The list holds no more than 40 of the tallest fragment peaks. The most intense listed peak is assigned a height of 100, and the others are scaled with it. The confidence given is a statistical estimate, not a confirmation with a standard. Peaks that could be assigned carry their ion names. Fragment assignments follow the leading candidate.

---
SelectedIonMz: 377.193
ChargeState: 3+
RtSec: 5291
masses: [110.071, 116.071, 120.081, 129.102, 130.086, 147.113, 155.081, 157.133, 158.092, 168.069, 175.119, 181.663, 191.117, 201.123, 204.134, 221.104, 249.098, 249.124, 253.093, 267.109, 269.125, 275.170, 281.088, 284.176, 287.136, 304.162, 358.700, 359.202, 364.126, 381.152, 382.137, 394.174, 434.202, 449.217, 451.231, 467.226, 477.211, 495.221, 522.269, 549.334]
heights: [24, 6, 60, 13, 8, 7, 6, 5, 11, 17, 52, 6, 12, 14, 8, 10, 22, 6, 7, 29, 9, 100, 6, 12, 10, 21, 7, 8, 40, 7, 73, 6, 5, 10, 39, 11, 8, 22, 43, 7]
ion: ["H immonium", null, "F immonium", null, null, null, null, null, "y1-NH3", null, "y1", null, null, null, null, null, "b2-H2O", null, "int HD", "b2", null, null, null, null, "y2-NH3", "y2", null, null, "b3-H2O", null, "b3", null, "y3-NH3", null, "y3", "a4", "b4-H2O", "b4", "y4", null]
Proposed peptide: EHDILAFER
P(correct): 99%
Alternative assignments: none
Calculated monoisotopic mass: 1128.5564 Da
Matched intensity: 62%
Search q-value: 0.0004
Species: Mycobacterium tuberculosis
Neutral mass: 1128.557 Da
Order not fixed by the main ion series: E1-H2

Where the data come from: The origin of the sample is Mycobacterium tuberculosis H37Rv. Proteins were digested with trypsin. Instrument = Orbitrap Eclipse.